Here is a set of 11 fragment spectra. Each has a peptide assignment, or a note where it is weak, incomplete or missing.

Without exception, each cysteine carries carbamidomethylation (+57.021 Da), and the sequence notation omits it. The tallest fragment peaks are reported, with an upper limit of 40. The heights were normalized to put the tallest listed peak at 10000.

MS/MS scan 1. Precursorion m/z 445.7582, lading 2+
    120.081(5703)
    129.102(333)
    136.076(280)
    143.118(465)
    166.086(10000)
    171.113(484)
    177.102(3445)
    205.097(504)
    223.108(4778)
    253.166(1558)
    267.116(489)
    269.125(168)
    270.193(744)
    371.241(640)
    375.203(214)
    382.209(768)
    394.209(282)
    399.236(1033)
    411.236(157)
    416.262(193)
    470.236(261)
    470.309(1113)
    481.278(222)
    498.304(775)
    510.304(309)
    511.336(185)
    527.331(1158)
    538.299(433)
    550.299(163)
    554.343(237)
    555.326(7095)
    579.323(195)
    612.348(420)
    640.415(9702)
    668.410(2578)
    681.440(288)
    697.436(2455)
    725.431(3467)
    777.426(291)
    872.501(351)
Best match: IREVGLGF (99%)
PTMs: none
Source protein: Small ribosomal subunit protein uS17 (rps-11, Q20206)
Assigned peaks:
    120.081(5703) <Imm-F>
    129.102(333) <unknown>
    136.076(280) <unknown>
    143.118(465) <internal GL-CO>
    166.086(10000) <y1>
    171.113(484) <internal GL>
    177.102(3445) <unknown>
    205.097(504) <y2-H2O>
    223.108(4778) <y2>
    253.166(1558) <b2-NH3>
    267.116(489) <unknown>
    269.125(168) <unknown>
    270.193(744) <b2>
    371.241(640) <a3>
    375.203(214) <y4-H2O>
    382.209(768) <b3-NH3>
    394.209(282) <unknown>
    399.236(1033) <b3>
    411.236(157) <unknown>
    416.262(193) <unknown>
    470.236(261) <unknown>
    470.309(1113) <a4>
    481.278(222) <b4-NH3>
    498.304(775) <b4>
    510.304(309) <unknown>
    511.336(185) <unknown>
    527.331(1158) <a5>
    538.299(433) <b5-NH3>
    550.299(163) <unknown>
    554.343(237) <unknown>
    555.326(7095) <b5>
    579.323(195) <unknown>
    612.348(420) <unknown>
    640.415(9702) <a6>
    668.410(2578) <b6>
    681.440(288) <unknown>
    697.436(2455) <a7>
    725.431(3467) <b7>
    777.426(291) <y7>
    872.501(351) <unknown>

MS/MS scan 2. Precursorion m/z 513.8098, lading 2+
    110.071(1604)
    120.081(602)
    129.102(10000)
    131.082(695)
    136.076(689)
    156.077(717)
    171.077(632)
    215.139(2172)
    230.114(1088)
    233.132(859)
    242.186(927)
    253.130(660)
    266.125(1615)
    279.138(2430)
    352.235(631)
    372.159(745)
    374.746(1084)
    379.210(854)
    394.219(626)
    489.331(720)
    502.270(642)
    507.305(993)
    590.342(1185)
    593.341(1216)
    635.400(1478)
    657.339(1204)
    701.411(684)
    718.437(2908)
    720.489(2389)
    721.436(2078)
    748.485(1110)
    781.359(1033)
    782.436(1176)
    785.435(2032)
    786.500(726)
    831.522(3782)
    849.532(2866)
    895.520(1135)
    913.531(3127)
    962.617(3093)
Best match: IKKHQIM(+15.99)L (98%)
PTMs: oxidation on M7
Source protein: HMG box domain-containing protein (penr-1, O16487)
Assigned peaks:
    110.071(1604) <Imm-H>
    120.081(602) <unknown>
    129.102(10000) <unknown>
    131.082(695) <unknown>
    136.076(689) <unknown>
    156.077(717) <unknown>
    171.077(632) <unknown>
    215.139(2172) <y2-CH4SO>
    230.114(1088) <unknown>
    233.132(859) <unknown>
    242.186(927) <b2>
    253.130(660) <unknown>
    266.125(1615) <unknown>
    279.138(2430) <y2>
    352.235(631) <unknown>
    372.159(745) <unknown>
    374.746(1084) <b6²⁺>
    379.210(854) <internal HQI>
    394.219(626) <internal KHQ>
    489.331(720) <b4-H2O>
    502.270(642) <y4-H2O>
    507.305(993) <internal KHQI>
    590.342(1185) <unknown>
    593.341(1216) <y5-CH4SO>
    635.400(1478) <b5>
    657.339(1204) <y5>
    701.411(684) <unknown>
    718.437(2908) <unknown>
    720.489(2389) <a6>
    721.436(2078) <y6-CH4SO>
    748.485(1110) <b6>
    781.359(1033) <unknown>
    782.436(1176) <unknown>
    785.435(2032) <y6>
    786.500(726) <unknown>
    831.522(3782) <b7-CH4SO>
    849.532(2866) <y7-CH4SO>
    895.520(1135) <b7>
    913.531(3127) <y7>
    962.617(3093) <unknown>

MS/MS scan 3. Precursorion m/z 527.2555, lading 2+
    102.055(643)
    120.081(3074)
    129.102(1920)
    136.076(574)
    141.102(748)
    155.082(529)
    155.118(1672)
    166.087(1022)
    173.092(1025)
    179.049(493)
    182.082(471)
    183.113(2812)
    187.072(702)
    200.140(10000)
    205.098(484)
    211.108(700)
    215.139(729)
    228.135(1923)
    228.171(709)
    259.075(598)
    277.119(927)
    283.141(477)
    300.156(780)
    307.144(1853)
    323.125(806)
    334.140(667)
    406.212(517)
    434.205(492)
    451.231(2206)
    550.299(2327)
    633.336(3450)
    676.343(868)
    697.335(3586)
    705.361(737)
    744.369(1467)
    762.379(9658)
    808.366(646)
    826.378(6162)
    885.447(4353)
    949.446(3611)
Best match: NLEM(+15.99)VREF (98%)
PTMs: oxidation on M4
Source protein: 3-hydroxyisobutyryl-CoA hydrolase, mitochondrial (hach-1, Q19278)
Assigned peaks:
    102.055(643) <Imm-E>
    120.081(3074) <Imm-F>
    129.102(1920) <unknown>
    136.076(574) <unknown>
    141.102(748) <unknown>
    155.082(529) <unknown>
    155.118(1672) <unknown>
    166.087(1022) <y1>
    173.092(1025) <unknown>
    179.049(493) <unknown>
    182.082(471) <unknown>
    183.113(2812) <unknown>
    187.072(702) <unknown>
    200.140(10000) <a2>
    205.098(484) <unknown>
    211.108(700) <b2-NH3>
    215.139(729) <unknown>
    228.135(1923) <b2>
    228.171(709) <unknown>
    259.075(598) <unknown>
    277.119(927) <y2-H2O>
    283.141(477) <unknown>
    300.156(780) <unknown>
    307.144(1853) <unknown>
    323.125(806) <unknown>
    334.140(667) <unknown>
    406.212(517) <unknown>
    434.205(492) <y3-NH3>
    451.231(2206) <y3>
    550.299(2327) <y4>
    633.336(3450) <y5-CH4SO>
    676.343(868) <unknown>
    697.335(3586) <y5>
    705.361(737) <unknown>
    744.369(1467) <unknown>
    762.379(9658) <y6-CH4SO>
    808.366(646) <y6-H2O>
    826.378(6162) <y6>
    885.447(4353) <unknown>
    949.446(3611) <unknown>

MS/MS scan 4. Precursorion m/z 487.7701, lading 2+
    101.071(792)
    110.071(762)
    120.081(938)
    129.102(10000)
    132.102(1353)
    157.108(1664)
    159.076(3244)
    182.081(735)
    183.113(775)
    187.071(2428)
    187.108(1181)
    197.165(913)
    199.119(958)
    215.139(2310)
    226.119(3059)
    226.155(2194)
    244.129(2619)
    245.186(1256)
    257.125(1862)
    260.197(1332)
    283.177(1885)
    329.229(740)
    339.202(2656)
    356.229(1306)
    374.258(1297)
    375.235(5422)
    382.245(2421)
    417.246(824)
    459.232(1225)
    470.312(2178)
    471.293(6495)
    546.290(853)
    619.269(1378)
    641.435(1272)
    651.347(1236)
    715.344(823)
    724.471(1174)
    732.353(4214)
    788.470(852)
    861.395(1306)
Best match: DAM(+15.99)GPKVKL (80%)
Assigned peaks:
    101.071(792) <unknown>
    110.071(762) <unknown>
    120.081(938) <unknown>
    129.102(10000) <unknown>
    132.102(1353) <y1>
    157.108(1664) <unknown>
    159.076(3244) <a2>
    182.081(735) <unknown>
    183.113(775) <unknown>
    187.071(2428) <b2>
    187.108(1181) <unknown>
    197.165(913) <unknown>
    199.119(958) <unknown>
    215.139(2310) <unknown>
    226.119(3059) <unknown>
    226.155(2194) <unknown>
    244.129(2619) <unknown>
    245.186(1256) <unknown>
    257.125(1862) <unknown>
    260.197(1332) <y2>
    283.177(1885) <unknown>
    329.229(740) <unknown>
    339.202(2656) <unknown>
    356.229(1306) <unknown>
    374.258(1297) <unknown>
    375.235(5422) <unknown>
    382.245(2421) <unknown>
    417.246(824) <unknown>
    459.232(1225) <unknown>
    470.312(2178) <unknown>
    471.293(6495) <unknown>
    546.290(853) <unknown>
    619.269(1378) <unknown>
    641.435(1272) <y6>
    651.347(1236) <b7-CH4SO>
    715.344(823) <b7>
    724.471(1174) <y7-CH4SO>
    732.353(4214) <unknown>
    788.470(852) <y7>
    861.395(1306) <unknown>

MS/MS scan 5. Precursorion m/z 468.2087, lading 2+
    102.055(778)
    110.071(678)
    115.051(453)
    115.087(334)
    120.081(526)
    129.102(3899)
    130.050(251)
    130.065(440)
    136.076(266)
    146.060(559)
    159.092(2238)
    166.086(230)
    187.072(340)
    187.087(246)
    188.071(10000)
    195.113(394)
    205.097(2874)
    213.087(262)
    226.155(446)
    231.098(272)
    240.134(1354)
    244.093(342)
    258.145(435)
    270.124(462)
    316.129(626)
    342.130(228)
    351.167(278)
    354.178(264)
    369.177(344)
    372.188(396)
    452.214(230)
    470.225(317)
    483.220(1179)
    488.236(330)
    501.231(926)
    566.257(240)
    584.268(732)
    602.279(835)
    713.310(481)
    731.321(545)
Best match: no confident match

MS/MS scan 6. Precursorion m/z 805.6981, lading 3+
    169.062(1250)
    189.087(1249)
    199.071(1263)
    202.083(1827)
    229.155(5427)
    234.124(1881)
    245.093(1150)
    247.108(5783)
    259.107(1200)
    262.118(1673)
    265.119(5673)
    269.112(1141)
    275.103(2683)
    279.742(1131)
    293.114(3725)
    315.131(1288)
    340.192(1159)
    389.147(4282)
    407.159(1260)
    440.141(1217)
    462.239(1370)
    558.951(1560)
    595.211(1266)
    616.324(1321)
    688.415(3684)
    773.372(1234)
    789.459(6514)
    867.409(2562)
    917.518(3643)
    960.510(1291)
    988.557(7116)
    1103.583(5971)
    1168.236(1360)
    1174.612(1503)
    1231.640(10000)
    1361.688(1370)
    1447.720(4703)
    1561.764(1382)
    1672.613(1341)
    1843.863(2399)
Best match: no peptide assigned

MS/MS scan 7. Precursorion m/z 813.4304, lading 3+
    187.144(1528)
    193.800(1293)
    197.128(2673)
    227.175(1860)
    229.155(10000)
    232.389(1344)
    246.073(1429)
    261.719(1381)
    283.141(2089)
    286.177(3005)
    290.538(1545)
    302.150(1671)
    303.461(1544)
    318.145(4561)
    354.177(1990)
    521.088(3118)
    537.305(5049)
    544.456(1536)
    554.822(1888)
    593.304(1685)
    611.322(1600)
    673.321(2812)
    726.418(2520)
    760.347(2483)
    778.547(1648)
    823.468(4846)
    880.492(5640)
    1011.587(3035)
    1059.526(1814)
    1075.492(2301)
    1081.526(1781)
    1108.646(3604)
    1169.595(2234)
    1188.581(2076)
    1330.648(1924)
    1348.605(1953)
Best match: LTENLSSDKAEAAPGGAAKEVLGPL (90%)
PTMs: none
Source protein: SWI/SNF complex subunit SMARCC2 (swsn-1, H8ESF3)
Assigned peaks:
    187.144(1528) <a2>
    193.800(1293) <unknown>
    197.128(2673) <b2-H2O>
    227.175(1860) <unknown>
    229.155(10000) <y2>
    232.389(1344) <unknown>
    246.073(1429) <unknown>
    261.719(1381) <unknown>
    283.141(2089) <internal APGG>
    286.177(3005) <y3>
    290.538(1545) <unknown>
    302.150(1671) <unknown>
    303.461(1544) <unknown>
    318.145(4561) <unknown>
    354.177(1990) <internal PGGAA>
    521.088(3118) <unknown>
    537.305(5049) <unknown>
    544.456(1536) <unknown>
    554.822(1888) <y12²⁺>
    593.304(1685) <unknown>
    611.322(1600) <unknown>
    673.321(2812) <unknown>
    726.418(2520) <unknown>
    760.347(2483) <unknown>
    778.547(1648) <unknown>
    823.468(4846) <unknown>
    880.492(5640) <unknown>
    1011.587(3035) <y11>
    1059.526(1814) <b10>
    1075.492(2301) <unknown>
    1081.526(1781) <unknown>
    1108.646(3604) <y12>
    1169.595(2234) <unknown>
    1188.581(2076) <b11>
    1330.648(1924) <b13>
    1348.605(1953) <unknown>

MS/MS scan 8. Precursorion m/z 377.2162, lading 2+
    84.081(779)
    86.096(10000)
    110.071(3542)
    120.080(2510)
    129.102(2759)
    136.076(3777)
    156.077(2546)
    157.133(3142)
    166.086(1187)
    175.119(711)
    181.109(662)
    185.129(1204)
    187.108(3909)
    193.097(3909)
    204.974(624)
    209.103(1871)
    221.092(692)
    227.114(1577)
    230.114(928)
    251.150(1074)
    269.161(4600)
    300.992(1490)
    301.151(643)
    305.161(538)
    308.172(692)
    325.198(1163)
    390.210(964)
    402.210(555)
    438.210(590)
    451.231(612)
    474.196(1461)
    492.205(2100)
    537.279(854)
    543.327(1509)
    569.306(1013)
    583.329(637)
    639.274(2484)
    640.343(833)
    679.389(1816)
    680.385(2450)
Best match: unknown

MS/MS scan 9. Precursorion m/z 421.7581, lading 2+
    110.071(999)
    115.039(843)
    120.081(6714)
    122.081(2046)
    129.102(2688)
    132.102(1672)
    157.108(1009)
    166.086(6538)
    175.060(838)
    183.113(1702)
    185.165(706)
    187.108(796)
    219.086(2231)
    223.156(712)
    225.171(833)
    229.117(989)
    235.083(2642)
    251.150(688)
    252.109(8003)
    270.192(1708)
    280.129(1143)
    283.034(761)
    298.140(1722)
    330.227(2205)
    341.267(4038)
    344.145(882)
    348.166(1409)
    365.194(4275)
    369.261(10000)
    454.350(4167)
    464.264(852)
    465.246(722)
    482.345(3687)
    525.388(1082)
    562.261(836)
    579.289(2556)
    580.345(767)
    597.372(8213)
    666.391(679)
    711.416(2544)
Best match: RLVIDNL (90%)
PTMs: none
Source protein: Probable splicing factor, arginine/serine-rich 2 (rsp-2, Q23120)
Assigned peaks:
    110.071(999) <unknown>
    115.039(843) <unknown>
    120.081(6714) <unknown>
    122.081(2046) <unknown>
    129.102(2688) <unknown>
    132.102(1672) <y1>
    157.108(1009) <unknown>
    166.086(6538) <unknown>
    175.060(838) <unknown>
    183.113(1702) <unknown>
    185.165(706) <unknown>
    187.108(796) <unknown>
    219.086(2231) <unknown>
    223.156(712) <unknown>
    225.171(833) <unknown>
    229.117(989) <y2-NH3>
    235.083(2642) <unknown>
    251.150(688) <unknown>
    252.109(8003) <unknown>
    270.192(1708) <b2>
    280.129(1143) <unknown>
    283.034(761) <unknown>
    298.140(1722) <unknown>
    330.227(2205) <unknown>
    341.267(4038) <a3>
    344.145(882) <y3-NH3>
    348.166(1409) <unknown>
    365.194(4275) <unknown>
    369.261(10000) <b3>
    454.350(4167) <a4>
    464.264(852) <unknown>
    465.246(722) <unknown>
    482.345(3687) <b4>
    525.388(1082) <unknown>
    562.261(836) <unknown>
    579.289(2556) <unknown>
    580.345(767) <b5-NH3>
    597.372(8213) <b5>
    666.391(679) <unknown>
    711.416(2544) <b6>

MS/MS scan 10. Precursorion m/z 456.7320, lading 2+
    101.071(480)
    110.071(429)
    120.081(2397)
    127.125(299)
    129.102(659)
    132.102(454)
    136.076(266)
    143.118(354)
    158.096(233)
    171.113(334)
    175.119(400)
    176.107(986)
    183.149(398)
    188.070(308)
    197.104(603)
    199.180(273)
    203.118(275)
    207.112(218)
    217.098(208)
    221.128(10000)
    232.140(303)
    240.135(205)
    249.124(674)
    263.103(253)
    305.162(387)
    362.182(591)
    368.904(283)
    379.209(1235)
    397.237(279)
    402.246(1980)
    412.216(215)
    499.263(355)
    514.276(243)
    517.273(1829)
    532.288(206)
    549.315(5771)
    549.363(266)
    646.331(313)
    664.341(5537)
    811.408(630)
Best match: TFDGIGRF (65%); or FTFDGIGR (25%)
Different peptides fit this precursor.
Assigned peaks (top candidate):
    101.071(480) <unknown>
    110.071(429) <unknown>
    120.081(2397) <Imm-F>
    127.125(299) <unknown>
    129.102(659) <unknown>
    132.102(454) <unknown>
    136.076(266) <unknown>
    143.118(354) <internal GI-CO>
    158.096(233) <unknown>
    171.113(334) <internal GI>
    175.119(400) <unknown>
    176.107(986) <unknown>
    183.149(398) <unknown>
    188.070(308) <unknown>
    197.104(603) <unknown>
    199.180(273) <unknown>
    203.118(275) <unknown>
    207.112(218) <unknown>
    217.098(208) <unknown>
    221.128(10000) <a2>
    232.140(303) <unknown>
    240.135(205) <unknown>
    249.124(674) <b2>
    263.103(253) <internal FD>
    305.162(387) <y2-NH3>
    362.182(591) <y3-NH3>
    368.904(283) <unknown>
    379.209(1235) <y3>
    397.237(279) <unknown>
    402.246(1980) <unknown>
    412.216(215) <unknown>
    499.263(355) <unknown>
    514.276(243) <unknown>
    517.273(1829) <unknown>
    532.288(206) <y5-NH3>
    549.315(5771) <y5>
    549.363(266) <unknown>
    646.331(313) <y6-H2O>
    664.341(5537) <y6>
    811.408(630) <y7>

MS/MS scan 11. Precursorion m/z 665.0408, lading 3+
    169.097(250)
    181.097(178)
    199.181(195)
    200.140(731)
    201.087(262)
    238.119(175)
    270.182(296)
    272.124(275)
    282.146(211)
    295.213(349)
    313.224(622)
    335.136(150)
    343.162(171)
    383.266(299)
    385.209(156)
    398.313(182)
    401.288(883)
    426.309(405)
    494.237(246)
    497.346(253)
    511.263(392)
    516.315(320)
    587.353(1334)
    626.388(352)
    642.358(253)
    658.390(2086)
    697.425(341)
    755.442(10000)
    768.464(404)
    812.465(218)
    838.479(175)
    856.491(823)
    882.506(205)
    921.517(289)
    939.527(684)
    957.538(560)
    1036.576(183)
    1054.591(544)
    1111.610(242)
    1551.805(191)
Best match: no confident match

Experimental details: The biological source of the sample is Caenorhabditis elegans. For digestion, chymotrypsin was used.